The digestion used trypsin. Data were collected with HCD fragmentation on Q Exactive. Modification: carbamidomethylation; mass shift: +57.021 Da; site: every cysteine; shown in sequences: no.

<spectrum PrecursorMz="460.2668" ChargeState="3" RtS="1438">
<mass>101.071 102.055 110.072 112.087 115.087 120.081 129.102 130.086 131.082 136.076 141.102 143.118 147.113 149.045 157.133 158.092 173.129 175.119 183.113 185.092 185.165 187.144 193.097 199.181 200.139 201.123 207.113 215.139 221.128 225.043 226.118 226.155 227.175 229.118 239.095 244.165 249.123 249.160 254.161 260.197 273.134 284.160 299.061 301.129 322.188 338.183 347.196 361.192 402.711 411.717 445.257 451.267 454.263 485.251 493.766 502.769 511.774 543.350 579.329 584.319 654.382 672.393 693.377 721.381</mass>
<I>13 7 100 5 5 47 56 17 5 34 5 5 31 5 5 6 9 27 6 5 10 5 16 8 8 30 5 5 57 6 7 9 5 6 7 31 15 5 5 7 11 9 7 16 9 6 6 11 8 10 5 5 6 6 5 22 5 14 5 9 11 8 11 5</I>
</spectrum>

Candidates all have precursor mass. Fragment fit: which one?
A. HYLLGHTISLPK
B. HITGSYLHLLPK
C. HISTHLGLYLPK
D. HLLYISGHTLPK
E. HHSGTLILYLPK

Candidate A, HYLLGHTISLPK. Matching the b and y ions to the spectrum gives 8 for A, 3 for B, 4 for C, 3 for D and 3 for E.

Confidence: firm, 99%
Assignments: [(110.072, "imm(H)"), (129.102, "y1-18"), (130.086, "y1-17"), (136.076, "imm(Y)"), (147.113, "y1"), (226.155, "y2-18"), (244.165, "y2"), (273.134, "a2"), (301.129, "b2"), (361.192, "b6^2"), (402.711, "b7-18^2"), (411.717, "b7^2"), (454.263, "p-18^3"), (502.769, "b9-18^2"), (511.774, "b9^2"), (584.319, "b5"), (721.381, "b6")]